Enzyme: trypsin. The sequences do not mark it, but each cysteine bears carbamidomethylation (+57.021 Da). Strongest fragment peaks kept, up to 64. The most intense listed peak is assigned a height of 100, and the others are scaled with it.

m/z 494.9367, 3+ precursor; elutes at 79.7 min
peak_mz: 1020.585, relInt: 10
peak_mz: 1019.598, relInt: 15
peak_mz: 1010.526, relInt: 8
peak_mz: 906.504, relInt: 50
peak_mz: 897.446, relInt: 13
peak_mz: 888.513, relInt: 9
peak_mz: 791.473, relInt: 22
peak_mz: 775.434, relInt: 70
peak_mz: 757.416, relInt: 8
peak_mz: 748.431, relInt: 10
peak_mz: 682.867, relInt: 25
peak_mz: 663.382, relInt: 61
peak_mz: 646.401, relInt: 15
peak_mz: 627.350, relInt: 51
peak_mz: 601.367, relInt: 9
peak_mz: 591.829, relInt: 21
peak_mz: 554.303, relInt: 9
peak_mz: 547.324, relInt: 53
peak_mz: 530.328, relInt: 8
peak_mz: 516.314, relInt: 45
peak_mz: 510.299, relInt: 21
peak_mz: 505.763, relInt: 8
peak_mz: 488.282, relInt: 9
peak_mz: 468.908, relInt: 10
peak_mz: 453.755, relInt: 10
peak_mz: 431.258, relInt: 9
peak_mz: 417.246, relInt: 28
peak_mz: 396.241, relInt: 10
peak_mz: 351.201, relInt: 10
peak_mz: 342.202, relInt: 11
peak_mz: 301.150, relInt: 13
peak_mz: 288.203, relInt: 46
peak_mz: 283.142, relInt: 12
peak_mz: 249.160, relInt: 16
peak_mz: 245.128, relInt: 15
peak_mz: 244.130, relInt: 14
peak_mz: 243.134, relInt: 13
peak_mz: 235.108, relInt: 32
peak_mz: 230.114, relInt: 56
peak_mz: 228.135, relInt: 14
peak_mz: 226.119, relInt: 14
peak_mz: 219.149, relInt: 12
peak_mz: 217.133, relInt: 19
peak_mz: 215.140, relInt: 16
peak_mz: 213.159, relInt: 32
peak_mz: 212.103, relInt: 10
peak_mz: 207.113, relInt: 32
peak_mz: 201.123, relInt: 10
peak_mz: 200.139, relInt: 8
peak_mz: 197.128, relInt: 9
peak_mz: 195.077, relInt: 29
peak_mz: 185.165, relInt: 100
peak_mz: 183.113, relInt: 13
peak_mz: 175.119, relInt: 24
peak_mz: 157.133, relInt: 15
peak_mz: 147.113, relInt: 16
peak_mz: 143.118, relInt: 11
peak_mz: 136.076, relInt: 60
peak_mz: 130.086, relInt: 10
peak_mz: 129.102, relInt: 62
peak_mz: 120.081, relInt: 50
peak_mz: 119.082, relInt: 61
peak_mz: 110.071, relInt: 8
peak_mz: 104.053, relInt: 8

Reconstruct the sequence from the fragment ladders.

Neutral precursor mass: 1481.788 Da, from m/z 494.9367 at charge 3+.

We read the y series from the C-terminus, starting from water plus a proton (19.018):
y1 175.119: +156.101 = R
y2 288.203: +113.084 = L/I
y3 417.246: +129.043 = E
y4 516.314: +99.068 = V
y5 663.382: +147.068 = F
y6 791.473: +128.091 = K
y7 906.504: +115.031 = D
y8 1019.598: +113.094 = L/I
From: last y ion; to: whole peptide (MH+); difference: 463.20 = a stretch that the mass alone does not identify

The b-ion series, read from the N-terminus, with a start of 1.007 (one proton):
b2 230.114: +229.107 = a mass that would fit Q + T
b3 301.150: +71.036 = A

Across the two ladders, b 301.150 to the complement of y 1019.598: 163.05 = Y

Sequence with mass gaps: [229.107]AYLDKFVELR. L = Leu or Ile.

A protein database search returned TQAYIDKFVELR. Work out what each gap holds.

229.107 Da is TQ, whose residues add up to 229.106.
The peptide's calculated mass is 1481.788 Da.

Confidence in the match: confident, 99%
Fragment annotation: 120.081 = F immonium; 136.076 = Y immonium; 175.119 = y1; 207.113 = int. AY-CO; 212.103 = b2-H2O; 215.140 = int. EL-CO; 230.114 = b2; 235.108 = int. AY; 243.134 = int. EL; 244.130 = int. DK; 283.142 = b3-H2O; 288.203 = y2; 301.150 = b3; 342.202 = int. VEL; 396.241 = y6++; 417.246 = y3; 453.755 = y7++; 510.299 = y8++; 516.314 = y4; 591.829 = y9++; 627.350 = y10++; 663.382 = y5; 682.867 = y11-NH3++; 791.473 = y6; 906.504 = y7; 1019.598 = y8